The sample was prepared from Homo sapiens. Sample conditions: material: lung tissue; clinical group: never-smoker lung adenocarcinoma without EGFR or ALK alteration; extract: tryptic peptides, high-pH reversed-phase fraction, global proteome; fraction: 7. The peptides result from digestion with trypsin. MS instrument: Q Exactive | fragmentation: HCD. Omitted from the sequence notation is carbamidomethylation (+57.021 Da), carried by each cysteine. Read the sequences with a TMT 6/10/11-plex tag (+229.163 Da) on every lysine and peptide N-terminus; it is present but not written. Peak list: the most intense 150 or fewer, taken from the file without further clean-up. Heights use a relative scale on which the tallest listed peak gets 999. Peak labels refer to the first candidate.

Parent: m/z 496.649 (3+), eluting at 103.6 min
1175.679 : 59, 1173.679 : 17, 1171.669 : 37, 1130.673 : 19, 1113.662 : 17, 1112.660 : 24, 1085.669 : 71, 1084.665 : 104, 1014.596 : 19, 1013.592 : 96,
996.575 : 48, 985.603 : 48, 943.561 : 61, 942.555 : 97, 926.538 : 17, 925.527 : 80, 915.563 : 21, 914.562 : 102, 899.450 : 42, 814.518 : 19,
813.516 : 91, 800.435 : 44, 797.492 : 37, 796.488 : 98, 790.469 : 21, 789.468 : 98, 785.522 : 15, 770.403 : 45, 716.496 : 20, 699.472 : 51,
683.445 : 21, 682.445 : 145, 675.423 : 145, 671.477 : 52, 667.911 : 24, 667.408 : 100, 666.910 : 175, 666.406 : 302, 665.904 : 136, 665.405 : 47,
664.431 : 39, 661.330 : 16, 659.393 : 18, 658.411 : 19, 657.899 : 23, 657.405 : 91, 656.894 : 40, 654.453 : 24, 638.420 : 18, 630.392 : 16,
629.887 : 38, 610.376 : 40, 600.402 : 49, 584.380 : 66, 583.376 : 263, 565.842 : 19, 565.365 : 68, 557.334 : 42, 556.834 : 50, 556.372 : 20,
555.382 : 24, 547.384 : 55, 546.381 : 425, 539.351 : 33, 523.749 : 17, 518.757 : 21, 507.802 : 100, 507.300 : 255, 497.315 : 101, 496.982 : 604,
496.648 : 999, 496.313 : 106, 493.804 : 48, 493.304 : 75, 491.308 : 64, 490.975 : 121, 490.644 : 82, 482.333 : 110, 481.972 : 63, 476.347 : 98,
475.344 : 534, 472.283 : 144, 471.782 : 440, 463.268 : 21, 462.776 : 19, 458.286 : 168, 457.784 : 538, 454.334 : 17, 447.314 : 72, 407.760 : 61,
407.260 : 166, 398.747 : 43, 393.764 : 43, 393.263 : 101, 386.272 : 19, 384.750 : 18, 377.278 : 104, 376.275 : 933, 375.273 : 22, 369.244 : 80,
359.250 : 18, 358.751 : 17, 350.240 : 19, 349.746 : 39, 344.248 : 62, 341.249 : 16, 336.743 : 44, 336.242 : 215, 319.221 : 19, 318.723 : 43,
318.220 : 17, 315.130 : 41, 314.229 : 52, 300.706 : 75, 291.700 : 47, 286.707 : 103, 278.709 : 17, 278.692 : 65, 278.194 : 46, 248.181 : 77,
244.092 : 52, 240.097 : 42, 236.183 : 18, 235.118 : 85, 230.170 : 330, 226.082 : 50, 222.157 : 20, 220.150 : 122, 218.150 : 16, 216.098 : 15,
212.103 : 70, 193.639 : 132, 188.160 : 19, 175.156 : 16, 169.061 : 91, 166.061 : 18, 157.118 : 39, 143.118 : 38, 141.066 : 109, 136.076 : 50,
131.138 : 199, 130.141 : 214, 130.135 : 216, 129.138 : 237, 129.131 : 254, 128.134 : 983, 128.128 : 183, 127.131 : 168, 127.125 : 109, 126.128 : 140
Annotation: 376.28 [y1 +K], 475.34 [y2 +V], 546.38 [y3 +A], 675.42 [y4 +E], 789.47 [y5 +N], 386.27 [b1 +R], 193.64 [b1(2+)], 600.40 [b3 +LT], 300.71 [b3(2+)], 699.47 [b4 +V], 350.24 [b4(2+)], 813.52 [b5 +N], 407.26 [b5(2+)], 942.56 [b6 +E], 471.78 [b6(2+)], 1013.59 [b7 +A], 507.30 [b7(2+)], 1112.66 [b8 +V], 556.83 [b8(2+)], 359.25 [y1-NH3], 1084.67 [y8-H2O], 482.33 [b2-NH3], 583.38 [b3-NH3], 291.70 [b3-H2O(2+)], 682.45 [b4-NH3], 796.49 [b5-NH3], 398.75 [b5-NH3(2+)], 925.53 [b6-NH3], 462.78 [b6-H2O(2+)], 463.27 [b6-NH3(2+)], 996.58 [b7-NH3], 671.48 [a4], 785.52 [a5], 914.56 [a6], 985.60 [a7], 490.64 [parent-H2O(3+)], 490.98 [parent-NH3(3+)], 496.65 [parent(3+)], 216.10 [int NE-CO], 226.08 [int NE-H2O], 244.09 [int NE], 315.13 [int NEA], 230.17 [whole tag], 126.13 [reporter ion], 127.13 [reporter ion], 127.13 [reporter ion], 128.13 [reporter ion], 128.13 [reporter ion], 129.13 [reporter ion], 129.14 [reporter ion], 130.14 [reporter ion], 130.14 [reporter ion], 131.14 [reporter ion], 377.28 [y1 isotope], 407.76 [b5(2+) isotope], 472.28 [b6(2+) isotope], 476.35 [y2 isotope], 491.31 [parent-NH3(3+) isotope], 496.98 [parent(3+) isotope], 497.32 [parent(3+) 2nd isotope], 507.80 [b7(2+) isotope], 547.38 [y3 isotope], 557.33 [b8(2+) isotope], 584.38 [b3-NH3 isotope], 683.45 [b4-NH3 isotope], 790.47 [y5 isotope], 797.49 [b5-NH3 isotope], 814.52 [b5 isotope], 915.56 [a6 isotope], 926.54 [b6-NH3 isotope], 943.56 [b6 isotope], 1014.60 [b7 isotope], 1085.67 [y8-H2O isotope], 1113.66 [b8 isotope]
Proposed peptides:
* RLTVNEAVK, 0.99
Mods: only the fixed ones
Molecular formula: C60[13C]8H120N16[15N]2O18
Matched intensity: 71%
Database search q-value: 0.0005
Protein: Plectin (PLEC, Q15149)
Residues: 2884-2892
Neutral mass: 1486.925 Da
Residues the ladder does not order: L2-T3